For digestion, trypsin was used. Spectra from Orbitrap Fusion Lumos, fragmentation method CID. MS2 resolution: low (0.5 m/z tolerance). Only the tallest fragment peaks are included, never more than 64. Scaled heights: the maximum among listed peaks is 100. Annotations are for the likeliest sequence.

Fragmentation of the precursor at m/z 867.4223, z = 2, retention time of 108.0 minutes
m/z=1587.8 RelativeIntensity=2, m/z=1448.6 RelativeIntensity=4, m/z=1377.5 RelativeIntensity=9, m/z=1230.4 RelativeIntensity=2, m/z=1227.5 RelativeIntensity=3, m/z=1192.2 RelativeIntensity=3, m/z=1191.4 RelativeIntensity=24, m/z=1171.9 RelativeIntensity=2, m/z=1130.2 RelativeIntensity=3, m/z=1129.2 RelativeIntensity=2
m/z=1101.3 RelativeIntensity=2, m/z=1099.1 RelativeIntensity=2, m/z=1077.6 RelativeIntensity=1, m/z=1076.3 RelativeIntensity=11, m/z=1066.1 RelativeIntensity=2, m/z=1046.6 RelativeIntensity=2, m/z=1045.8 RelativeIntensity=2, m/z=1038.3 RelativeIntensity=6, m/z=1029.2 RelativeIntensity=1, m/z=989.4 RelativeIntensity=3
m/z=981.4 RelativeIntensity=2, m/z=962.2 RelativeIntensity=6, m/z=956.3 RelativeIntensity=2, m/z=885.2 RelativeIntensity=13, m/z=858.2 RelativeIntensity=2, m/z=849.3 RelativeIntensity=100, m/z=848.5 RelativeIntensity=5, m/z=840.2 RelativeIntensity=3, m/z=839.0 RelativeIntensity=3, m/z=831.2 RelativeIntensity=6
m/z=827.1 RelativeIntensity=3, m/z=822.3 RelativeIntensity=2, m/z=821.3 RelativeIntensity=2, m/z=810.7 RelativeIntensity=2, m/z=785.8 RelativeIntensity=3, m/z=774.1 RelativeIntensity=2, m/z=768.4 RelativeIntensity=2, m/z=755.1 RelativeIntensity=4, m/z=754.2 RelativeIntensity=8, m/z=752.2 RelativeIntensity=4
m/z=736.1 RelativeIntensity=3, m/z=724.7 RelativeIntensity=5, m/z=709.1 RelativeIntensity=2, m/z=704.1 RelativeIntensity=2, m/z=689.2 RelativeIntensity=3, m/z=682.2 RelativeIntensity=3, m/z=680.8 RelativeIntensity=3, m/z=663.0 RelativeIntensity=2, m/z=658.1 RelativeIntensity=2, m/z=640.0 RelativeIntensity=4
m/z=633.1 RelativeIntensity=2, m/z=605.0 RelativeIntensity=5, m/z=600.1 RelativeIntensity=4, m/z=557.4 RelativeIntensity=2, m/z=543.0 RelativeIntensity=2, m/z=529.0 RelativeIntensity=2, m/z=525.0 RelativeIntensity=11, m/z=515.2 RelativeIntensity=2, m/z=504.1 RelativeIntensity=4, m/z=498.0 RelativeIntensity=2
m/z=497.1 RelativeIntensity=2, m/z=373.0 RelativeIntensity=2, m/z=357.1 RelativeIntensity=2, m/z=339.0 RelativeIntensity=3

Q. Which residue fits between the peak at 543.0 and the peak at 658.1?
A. It works out to 115.1, which fits aspartate (D) (residue mass 115.0).

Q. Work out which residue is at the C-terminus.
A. Lysine, symbol K.

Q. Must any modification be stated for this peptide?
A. Modifications to report: none.

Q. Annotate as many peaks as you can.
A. 504.1 [y4]; 752.2 [y6]; 849.3 [y7]; 1076.3 [y9]; 1191.4 [y10]; 1377.5 [y11]; 689.2 [y11++]; 1448.6 [y12]; 724.7 [y12++]; 543.0 [b5]; 658.1 [b6]; 885.2 [b8]; 1230.4 [b11]; 831.2 [y7-H2O]; 339.0 [b4-H2O]; 525.0 [b5-H2O]; 640.0 [b6-H2O]; 754.2 [b7-H2O]; 1101.3 [a10]

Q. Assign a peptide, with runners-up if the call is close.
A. EGVAWDNIPFTDELK (high)

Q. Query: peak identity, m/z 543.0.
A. m/z 543.0 is assigned as b5, that is, the first 5 residues (EGVAW), charge 1+.

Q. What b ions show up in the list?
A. b5, b6, b8 and b11.

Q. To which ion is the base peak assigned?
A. The peak at m/z 849.3 belongs to y7, i.e. the last 7 residues (PFTDELK), charge 1+.